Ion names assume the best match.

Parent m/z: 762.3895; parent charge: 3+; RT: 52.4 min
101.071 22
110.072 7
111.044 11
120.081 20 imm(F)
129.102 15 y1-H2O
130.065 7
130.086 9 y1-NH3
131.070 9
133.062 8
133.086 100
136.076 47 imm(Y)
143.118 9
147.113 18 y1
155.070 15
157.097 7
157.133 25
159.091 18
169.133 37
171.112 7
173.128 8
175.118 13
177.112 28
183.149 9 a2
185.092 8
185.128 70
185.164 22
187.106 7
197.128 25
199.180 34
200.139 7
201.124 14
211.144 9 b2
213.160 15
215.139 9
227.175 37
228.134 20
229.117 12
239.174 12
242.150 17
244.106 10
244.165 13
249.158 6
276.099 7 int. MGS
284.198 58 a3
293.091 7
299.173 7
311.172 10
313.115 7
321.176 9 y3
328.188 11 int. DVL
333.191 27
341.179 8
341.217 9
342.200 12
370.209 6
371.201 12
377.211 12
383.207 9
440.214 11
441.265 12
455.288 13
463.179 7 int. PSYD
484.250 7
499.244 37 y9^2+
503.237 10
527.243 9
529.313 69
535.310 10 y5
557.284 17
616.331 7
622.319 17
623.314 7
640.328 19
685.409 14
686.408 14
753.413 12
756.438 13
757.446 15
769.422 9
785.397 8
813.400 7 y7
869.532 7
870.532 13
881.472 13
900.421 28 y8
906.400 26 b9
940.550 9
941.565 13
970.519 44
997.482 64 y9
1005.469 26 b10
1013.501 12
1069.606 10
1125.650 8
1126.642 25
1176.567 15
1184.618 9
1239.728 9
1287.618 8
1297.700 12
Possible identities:
  PLTMGSFGDVLAVPSYDTISSK	90%
Modified residues: none
Chemical formula: C102H161N23O34S
Calculated monoisotopic mass: 2284.1297 Da
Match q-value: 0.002
Observed mass: 2284.147 Da
Further peaks fit a co-eluting peptide: PVNESIIQVQYIDEVWSHK, 3+, precursor 762.06. Ions: b2 197.128, b3 311.172, y3 371.201, b4 440.214, b5 527.243, y4 557.284, b6 640.328, b7 753.413, y6 785.397, b8 881.472, y8 1013.501, y9 1176.567

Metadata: The sample analysed here came from Arabidopsis thaliana. Sample details: material: anthers; time: flower stage 12-15; genotype: QQS overexpression (35S:QQS-Flag); extract: anti-FLAG immunoprecipitation. Protein digestion was performed with trypsin. Peptides were fragmented with HCD and the spectra were recorded on LTQ.